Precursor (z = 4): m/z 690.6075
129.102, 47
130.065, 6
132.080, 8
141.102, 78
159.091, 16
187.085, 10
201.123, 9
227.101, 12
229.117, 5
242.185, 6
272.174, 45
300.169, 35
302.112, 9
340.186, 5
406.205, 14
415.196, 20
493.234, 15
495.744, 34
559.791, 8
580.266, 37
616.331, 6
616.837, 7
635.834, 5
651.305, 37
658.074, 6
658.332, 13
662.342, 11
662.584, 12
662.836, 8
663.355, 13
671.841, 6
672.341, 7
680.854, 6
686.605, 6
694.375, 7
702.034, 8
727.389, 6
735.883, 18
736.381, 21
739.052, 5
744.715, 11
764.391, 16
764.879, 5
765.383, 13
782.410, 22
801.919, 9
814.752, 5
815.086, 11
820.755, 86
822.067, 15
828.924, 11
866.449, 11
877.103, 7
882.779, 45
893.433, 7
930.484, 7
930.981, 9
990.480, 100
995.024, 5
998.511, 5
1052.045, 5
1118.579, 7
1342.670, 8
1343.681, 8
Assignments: 406.205 y4 | 493.234 y5 | 580.266 y6 | 651.305 y7 | 764.391 y8 | 893.433 y9 | 990.480 y10 | 495.744 y10(2+) | 1118.579 y11 | 559.791 y11(2+) | 616.331 y12(2+) | 680.854 y13(2+) | 801.919 y15(2+) | 866.449 y16(2+) | 930.484 y17(2+) | 663.355 y18(3+) | 1052.045 y19(2+) | 744.715 y20(3+) | 782.410 y21(3+) | 820.755 y22(3+) | 882.779 y23(3+) | 300.169 b2 | 415.196 b3 | 635.834 b10(2+) | 764.879 b12(2+) | 998.511 b16(2+) | 727.389 b18(3+) | 1343.681 y13-NH3 | 671.841 y13-H2O(2+) | 672.341 y13-NH3(2+) | 736.381 y14-H2O(2+) | 272.174 a2 | 201.123 int(DL-CO) | 227.101 int(PE) | 229.117 int(DL) | 242.185 int(LK) | 302.112 int(WD) | 340.186 int(PEI) | 159.091 imm(W) | 616.837 y12(2+)+i | 930.981 y17(2+)+i
Proposed sequence: IWDLEDKKEIEELKPEIASSGSSR, almost certain, 99%
Mods: none | Elemental formula: C120H195N31O43 | Calculated mass: 2758.4025 Da | Error: -0.6 ppm | Intensity explained: 70% | Bonds covered: 20 of 23 | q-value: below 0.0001 | Residues the ladder does not order: G21-R24

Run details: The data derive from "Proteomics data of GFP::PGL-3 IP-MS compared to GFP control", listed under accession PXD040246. The sample was prepared from Caenorhabditis elegans. Proteolysis: trypsin. Fragmentation was carried out by HCD, with Orbitrap Exploris 480 as the instrument.